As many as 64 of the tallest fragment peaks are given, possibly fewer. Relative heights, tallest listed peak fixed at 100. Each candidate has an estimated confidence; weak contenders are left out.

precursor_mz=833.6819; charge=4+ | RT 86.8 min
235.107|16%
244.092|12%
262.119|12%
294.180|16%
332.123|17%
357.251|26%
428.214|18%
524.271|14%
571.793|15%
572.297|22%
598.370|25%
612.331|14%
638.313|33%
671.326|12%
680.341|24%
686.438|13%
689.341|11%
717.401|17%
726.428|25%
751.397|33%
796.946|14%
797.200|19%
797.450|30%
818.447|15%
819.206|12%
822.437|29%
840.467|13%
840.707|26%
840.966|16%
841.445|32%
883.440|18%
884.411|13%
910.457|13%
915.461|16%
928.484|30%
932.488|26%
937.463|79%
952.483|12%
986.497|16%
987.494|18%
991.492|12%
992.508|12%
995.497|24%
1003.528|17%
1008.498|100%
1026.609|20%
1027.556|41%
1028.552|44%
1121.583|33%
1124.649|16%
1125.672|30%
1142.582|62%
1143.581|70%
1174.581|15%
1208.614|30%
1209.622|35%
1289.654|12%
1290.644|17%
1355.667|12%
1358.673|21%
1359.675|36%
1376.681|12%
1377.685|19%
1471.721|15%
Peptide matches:
  ASPSATLAALTGSTISNTLKEDQAANTSCGLPLK (prob. 0.60)
Fragment matches: 357.25 y3, 717.40 y7, 818.45 y8, 915.46 y9-NH3, 932.49 y9, 986.50 y10-NH3, 987.49 y10-NH3+i, 995.50 y19(2+), 1003.53 y10

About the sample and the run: This sample is of Mus musculus origin. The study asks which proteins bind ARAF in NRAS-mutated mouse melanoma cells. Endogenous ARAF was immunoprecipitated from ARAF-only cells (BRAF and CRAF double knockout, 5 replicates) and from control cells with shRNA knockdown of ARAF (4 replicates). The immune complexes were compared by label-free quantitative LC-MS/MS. The sample: strain: NRAS-mutated mouse melanoma cells; material: cultured melanoma cells; medium: HAM F-12 with 10% fetal bovine serum; extract: anti-ARAF immunoprecipitation, on-bead tryptic digest. Proteins were subjected to digestion with trypsin. Recorded with HCD fragmentation (instrument: Q Exactive HF-X).